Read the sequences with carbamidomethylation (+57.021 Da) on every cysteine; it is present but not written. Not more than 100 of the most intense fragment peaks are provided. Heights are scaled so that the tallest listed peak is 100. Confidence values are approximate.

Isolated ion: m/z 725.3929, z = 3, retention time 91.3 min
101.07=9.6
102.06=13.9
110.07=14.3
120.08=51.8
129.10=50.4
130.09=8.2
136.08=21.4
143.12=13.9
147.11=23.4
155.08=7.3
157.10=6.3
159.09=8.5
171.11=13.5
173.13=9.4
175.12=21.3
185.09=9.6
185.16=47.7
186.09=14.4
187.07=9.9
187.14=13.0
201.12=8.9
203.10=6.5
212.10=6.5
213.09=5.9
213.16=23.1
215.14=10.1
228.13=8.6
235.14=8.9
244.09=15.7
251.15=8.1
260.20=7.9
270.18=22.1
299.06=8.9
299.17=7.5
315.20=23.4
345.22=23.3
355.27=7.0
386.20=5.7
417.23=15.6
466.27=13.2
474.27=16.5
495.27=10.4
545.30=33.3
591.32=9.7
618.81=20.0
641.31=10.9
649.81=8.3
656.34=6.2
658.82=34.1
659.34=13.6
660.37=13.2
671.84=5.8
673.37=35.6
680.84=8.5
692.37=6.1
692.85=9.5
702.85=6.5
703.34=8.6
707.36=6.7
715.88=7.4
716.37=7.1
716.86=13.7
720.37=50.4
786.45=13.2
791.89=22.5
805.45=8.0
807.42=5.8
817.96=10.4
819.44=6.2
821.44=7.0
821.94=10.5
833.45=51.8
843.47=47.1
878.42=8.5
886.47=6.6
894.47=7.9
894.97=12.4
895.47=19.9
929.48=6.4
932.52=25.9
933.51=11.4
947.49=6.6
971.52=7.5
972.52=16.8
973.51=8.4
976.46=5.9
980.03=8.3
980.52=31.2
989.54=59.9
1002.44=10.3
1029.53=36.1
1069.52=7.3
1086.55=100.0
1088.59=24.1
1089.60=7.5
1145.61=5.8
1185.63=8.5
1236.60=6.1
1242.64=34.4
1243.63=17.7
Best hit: IHSGPVELVGVGGEGLQAEGLR (confident, 99%)
Modified residues: none; Formula: C94H156N28O31; Theoretical neutral mass: 2173.1491 Da; Precursor mass error: +3.6 ppm; Explained intensity: 56%; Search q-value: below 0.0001; Precursor neutral mass: 2173.157 Da; Order not fixed by the main ion series: I1-H2, S3-V6, G20-L21
Fragment annotation:
m/z 101.07: imm. Q
m/z 102.06: imm. E
m/z 110.07: imm. H
m/z 129.10: internal VG-CO
m/z 143.12: internal GL-CO
m/z 155.08: internal GP
m/z 157.10: internal VG
m/z 171.11: internal GL
m/z 175.12: y1
m/z 185.16: internal LV-CO
m/z 187.07: internal GE
m/z 213.16: internal LV
m/z 244.09: internal GGE
m/z 251.15: b2
m/z 270.18: internal LVG
m/z 299.17: internal GLQ
m/z 345.22: y3
m/z 417.23: b8²⁺
m/z 474.27: y4
m/z 495.27: b10²⁺
m/z 545.30: y5
m/z 591.32: b6
m/z 656.34: y6-NH3
m/z 673.37: y6
m/z 720.37: b7
m/z 786.45: y7
m/z 805.45: a8
m/z 833.45: b8
m/z 843.47: y8
m/z 932.52: b9
m/z 971.52: b10-H2O
m/z 972.52: y9
m/z 989.54: b10
m/z 1029.53: y10
m/z 1069.52: y11-NH3
m/z 1086.55: y11
m/z 1145.61: b12
m/z 1185.63: y12
m/z 1242.64: y13

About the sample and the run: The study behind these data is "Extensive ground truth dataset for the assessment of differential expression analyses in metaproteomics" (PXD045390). Peptides were generated by digestion with trypsin. Setup: Orbitrap Exploris 480, HCD.